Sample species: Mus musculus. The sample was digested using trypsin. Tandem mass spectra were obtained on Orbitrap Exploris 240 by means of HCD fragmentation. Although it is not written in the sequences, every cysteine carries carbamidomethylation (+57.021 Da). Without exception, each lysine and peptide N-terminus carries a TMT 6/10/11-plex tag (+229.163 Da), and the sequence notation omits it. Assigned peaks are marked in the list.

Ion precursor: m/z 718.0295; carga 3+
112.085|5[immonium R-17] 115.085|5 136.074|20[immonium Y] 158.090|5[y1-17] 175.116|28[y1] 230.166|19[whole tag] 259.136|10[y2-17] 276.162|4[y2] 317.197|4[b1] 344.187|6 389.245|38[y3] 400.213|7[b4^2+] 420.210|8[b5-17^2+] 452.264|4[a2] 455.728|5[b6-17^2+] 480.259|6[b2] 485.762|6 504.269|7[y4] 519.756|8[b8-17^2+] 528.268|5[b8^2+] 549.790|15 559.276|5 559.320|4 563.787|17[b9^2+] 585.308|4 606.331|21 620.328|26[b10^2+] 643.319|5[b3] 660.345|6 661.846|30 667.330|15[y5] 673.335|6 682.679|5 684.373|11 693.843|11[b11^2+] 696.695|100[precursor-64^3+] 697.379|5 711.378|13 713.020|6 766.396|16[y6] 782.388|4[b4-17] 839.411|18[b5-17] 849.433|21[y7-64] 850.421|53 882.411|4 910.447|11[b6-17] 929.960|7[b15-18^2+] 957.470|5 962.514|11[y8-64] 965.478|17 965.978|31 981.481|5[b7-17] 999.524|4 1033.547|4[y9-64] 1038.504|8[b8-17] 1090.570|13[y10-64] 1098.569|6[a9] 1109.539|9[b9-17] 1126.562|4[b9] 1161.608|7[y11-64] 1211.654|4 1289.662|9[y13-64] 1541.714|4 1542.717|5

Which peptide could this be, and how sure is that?
SYYRGAAGALM[+15.9949]VYDITR
Estimated probability: 99%